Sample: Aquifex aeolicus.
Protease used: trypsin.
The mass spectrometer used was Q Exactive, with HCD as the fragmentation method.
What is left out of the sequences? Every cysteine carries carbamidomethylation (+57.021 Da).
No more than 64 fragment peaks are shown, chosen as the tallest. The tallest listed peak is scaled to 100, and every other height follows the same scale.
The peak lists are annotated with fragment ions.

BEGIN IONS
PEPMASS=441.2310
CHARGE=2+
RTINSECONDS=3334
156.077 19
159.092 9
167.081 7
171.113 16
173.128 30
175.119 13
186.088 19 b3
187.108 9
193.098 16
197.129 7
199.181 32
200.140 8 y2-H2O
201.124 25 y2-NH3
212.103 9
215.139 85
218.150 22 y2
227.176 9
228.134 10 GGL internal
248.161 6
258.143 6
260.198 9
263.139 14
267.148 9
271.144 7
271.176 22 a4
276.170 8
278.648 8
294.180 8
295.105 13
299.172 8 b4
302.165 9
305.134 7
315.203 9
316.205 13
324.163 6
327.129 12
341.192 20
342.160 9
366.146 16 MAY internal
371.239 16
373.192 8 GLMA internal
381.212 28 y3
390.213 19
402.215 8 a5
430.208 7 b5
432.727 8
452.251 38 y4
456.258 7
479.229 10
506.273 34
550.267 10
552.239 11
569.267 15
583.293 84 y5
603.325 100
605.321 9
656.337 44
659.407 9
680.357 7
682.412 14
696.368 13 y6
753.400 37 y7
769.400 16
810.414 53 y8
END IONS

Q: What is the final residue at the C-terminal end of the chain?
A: Lysine [K].

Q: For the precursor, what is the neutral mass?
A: In daltons, 880.447, from (m/z − 1.00728) × 2.

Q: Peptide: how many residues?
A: Residue count: 9.

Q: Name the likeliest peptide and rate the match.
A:
1. AGGLMAYAK (high)

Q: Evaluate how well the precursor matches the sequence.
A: The m/z calculates to 441.2311, so the error is -0.3 ppm.

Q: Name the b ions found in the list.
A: b3, b4 and b5.